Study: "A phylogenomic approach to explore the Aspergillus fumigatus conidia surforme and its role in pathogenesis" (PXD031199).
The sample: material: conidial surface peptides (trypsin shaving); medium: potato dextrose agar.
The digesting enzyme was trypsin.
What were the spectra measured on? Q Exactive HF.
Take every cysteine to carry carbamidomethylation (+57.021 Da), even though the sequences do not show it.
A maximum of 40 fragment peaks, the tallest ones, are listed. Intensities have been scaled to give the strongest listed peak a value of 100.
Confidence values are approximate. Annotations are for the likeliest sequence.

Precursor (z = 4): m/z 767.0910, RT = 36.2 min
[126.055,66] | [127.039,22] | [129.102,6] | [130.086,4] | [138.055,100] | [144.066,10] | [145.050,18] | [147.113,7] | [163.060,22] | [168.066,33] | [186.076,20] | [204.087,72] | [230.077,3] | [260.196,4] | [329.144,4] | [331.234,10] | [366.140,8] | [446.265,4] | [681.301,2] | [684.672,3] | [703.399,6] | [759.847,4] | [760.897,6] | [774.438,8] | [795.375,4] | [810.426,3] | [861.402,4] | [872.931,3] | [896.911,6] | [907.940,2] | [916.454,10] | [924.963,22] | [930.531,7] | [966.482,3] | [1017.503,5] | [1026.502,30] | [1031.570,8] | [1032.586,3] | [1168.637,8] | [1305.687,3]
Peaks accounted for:
mz,ion
147.11,y1 +K
260.20,y2 +I
331.23,y3 +A
446.27,y4 +D
703.40,y7 +GSL
774.44,y8 +A
930.53,y10 +GV
1031.57,y11 +T
1168.64,y12 +H
1305.69,y13 +H
760.90,y15^2 +TN
810.43,y16^2 +V
230.08,b2 +DN
329.14,b3 +V
681.30,b6 +TNH
759.85,b15^2
795.38,b16^2 +A
129.10,y1-H2O
130.09,y1-NH3
138.06,ox HexNAc fragment
144.07,ox HexNAc fragment
168.07,ox HexNAc-2H2O
186.08,ox HexNAc-H2O
204.09,ox HexNAc
366.14,ox HexHexNAc
684.67,Y1^3
924.96,Y0^2
1026.50,Y1^2
Putative peptide: DN(+1216.42)VTNHHTGVAGSLDAIK
Conf.: 90%
Alternative assignments: nothing close
Modifications: an N-glycan of composition HexNAc2Hex5 on N2
Elemental formula: C123H201N27O63
Intensity explained: 71%
Cleavages seen: 12 of 17